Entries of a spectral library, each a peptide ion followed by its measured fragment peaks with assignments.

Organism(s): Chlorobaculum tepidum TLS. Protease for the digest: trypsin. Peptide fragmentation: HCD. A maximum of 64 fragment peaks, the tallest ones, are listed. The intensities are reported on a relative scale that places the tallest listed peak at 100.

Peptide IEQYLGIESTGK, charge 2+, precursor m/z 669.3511
(186.124, 12) y2-H2O
(197.128, 4)
(204.134, 14) y2
(212.103, 3)
(215.139, 53) a2
(240.098, 13) int EQ-H2O
(242.150, 3)
(243.134, 39) b2
(244.166, 3)
(246.124, 5)
(247.108, 12)
(249.160, 7) int YL-CO
(258.109, 12) int EQ
(260.161, 4)
(260.197, 3)
(264.134, 12) int QY-CO
(274.119, 6)
(277.155, 9) int YL
(287.172, 3) y3-H2O
(292.129, 10) int QY
(300.156, 6) int GIE
(305.182, 17) y3
(334.177, 6) int YLG
(339.167, 3)
(343.162, 3)
(360.195, 3)
(371.193, 34) b3
(374.205, 3) y4-H2O
(375.168, 4)
(388.188, 7)
(392.215, 37) y4
(403.162, 11) int EQY-H2O
(405.214, 5) int QYL
(410.208, 5)
(421.172, 6) int EQY
(423.260, 3)
(445.209, 8)
(503.246, 9) y5-H2O
(506.263, 5) a4
(516.246, 4) b4-H2O
(521.257, 36) y5
(530.298, 4)
(532.807, 3)
(534.256, 6) b4
(539.284, 15) y10-H2O++
(558.291, 4)
(573.266, 4)
(634.340, 14) y6
(673.352, 4) y7-H2O
(685.387, 3)
(691.362, 100) y7
(704.361, 3) b6
(784.298, 4)
(786.435, 5) y8-H2O
(804.446, 55) y8
(897.381, 6)
(967.510, 43) y9
(996.451, 3)
(1077.550, 4) y10-H2O
(1078.545, 21) y10-NH3
(1095.568, 12) y10
(1096.570, 13) y10 M+1
(1125.491, 3)
(1224.610, 9) y11
Match confidence: secure, 99%

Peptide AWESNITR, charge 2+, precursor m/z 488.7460
(183.149, 8)
(187.087, 36)
(187.144, 4) int IT-CO
(202.083, 2) int SN
(211.108, 2)
(211.144, 2)
(212.103, 4)
(213.103, 2)
(215.139, 2) int IT
(218.150, 2)
(228.134, 4) int NI
(230.129, 33) a2
(243.077, 2)
(258.124, 28) b2
(259.141, 4) y2-NH3
(260.103, 2)
(271.152, 2)
(275.172, 5)
(276.167, 5) y2
(313.114, 2) int ESN-H2O
(317.178, 2)
(331.125, 3) int ESN
(342.225, 7)
(365.699, 3)
(370.221, 13)
(374.241, 3)
(389.251, 3) y3
(398.203, 2)
(402.248, 2)
(414.178, 2)
(416.215, 2) int SNIT
(418.996, 4)
(430.229, 2)
(435.709, 2)
(443.236, 3)
(444.715, 5) y7-NH3++
(475.288, 3)
(486.269, 2) y4-NH3
(503.295, 7) y4
(507.236, 2)
(509.233, 3)
(513.246, 3)
(536.295, 2)
(546.326, 6)
(553.321, 4)
(581.316, 28)
(590.326, 44) y5
(606.300, 16)
(670.298, 7)
(672.301, 7)
(685.399, 9)
(701.359, 16) y6-H2O
(702.350, 3) y6-NH3
(719.369, 100) y6
(730.386, 2)
(749.398, 7)
(761.424, 3)
(787.410, 2)
(788.413, 2)
(805.420, 13)
(818.441, 2)
(862.469, 3)
(876.457, 6)
(905.448, 2) y7
Match confidence: secure, 99%

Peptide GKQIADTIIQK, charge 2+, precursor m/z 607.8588
(183.113, 9)
(186.124, 66) b2
(197.128, 14)
(214.155, 12) int QI-CO
(222.123, 12)
(230.085, 9)
(240.134, 12)
(242.150, 29) int QI
(245.092, 9)
(247.110, 11)
(257.161, 28) y2-H2O
(258.145, 31) y2-NH3
(270.108, 8)
(275.171, 30) y2
(296.172, 29) b3-H2O
(303.204, 29)
(313.186, 9) int QIA
(314.183, 48) b3
(320.125, 9)
(348.409, 10)
(360.194, 8)
(376.620, 9)
(383.194, 23)
(388.256, 42) y3
(401.203, 32) int IADT
(402.272, 27)
(427.266, 19) b4
(482.309, 55)
(506.297, 21) y9-H2O++
(512.235, 10)
(514.289, 26)
(515.356, 17)
(557.265, 8)
(557.800, 11)
(564.289, 18)
(566.791, 9)
(575.335, 10)
(575.835, 12)
(591.871, 9)
(598.790, 10)
(602.388, 34) y5
(610.406, 10)
(714.382, 12) b7
(717.415, 23) y6
(727.353, 21)
(737.418, 11)
(739.448, 14)
(755.432, 14)
(772.452, 11)
(788.452, 100) y7
(827.464, 15) b8
(837.771, 9)
(842.378, 12)
(854.472, 19)
(887.488, 16)
(888.480, 12)
(899.402, 14)
(901.536, 76) y8
(967.559, 27)
(968.561, 28)
(1012.570, 27) y9-NH3
(1028.438, 13)
(1029.596, 33) y9
(1178.104, 9)
Match confidence: secure, 99%

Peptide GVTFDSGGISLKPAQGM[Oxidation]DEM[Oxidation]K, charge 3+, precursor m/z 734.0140
(201.123, 8)
(213.124, 12)
(221.129, 91)
(230.150, 9) a3
(240.135, 33) b3-H2O
(242.186, 7)
(249.124, 19)
(258.145, 38) b3
(263.103, 10)
(287.172, 11)
(294.148, 15) y2
(297.156, 14) int PAQ
(315.167, 17) int SGGI
(317.110, 21) int DSGG
(359.209, 8)
(364.151, 13) int TFD
(384.188, 11)
(387.204, 7) b4-H2O
(402.200, 12)
(423.192, 6) y3
(425.182, 12)
(430.192, 7)
(453.177, 10)
(471.188, 10) y8++
(499.216, 14)
(517.226, 7)
(519.716, 6) y9++
(547.214, 6)
(551.763, 7)
(612.299, 6)
(614.280, 7)
(616.239, 7) int PAQGM[Oxidation]D
(652.323, 6)
(678.278, 11) y6-CH4SO
(680.339, 9)
(683.821, 7) y12++
(698.351, 75)
(716.361, 46)
(742.273, 7) y6
(768.879, 6) y14++
(777.402, 6)
(797.384, 6) y15++
(797.884, 6) y15++ M+1
(808.902, 18) y16-CH4SO++
(812.417, 7)
(834.414, 11)
(840.898, 12) y16++
(857.410, 6)
(866.414, 21) y17-CH4SO++
(877.374, 6) y8-CH4SO
(898.414, 18) y17++
(910.425, 46)
(939.946, 11) y18-CH4SO++
(956.419, 11)
(971.945, 6) y18++
(974.425, 100) y9-CH4SO
(990.472, 7)
(990.974, 10)
(1038.422, 52) y9
(1102.519, 16) y10-CH4SO
(1166.518, 10) y10
(1239.648, 6)
(1302.637, 14) y12-CH4SO
(1366.637, 8) y12
Match confidence: secure, 99%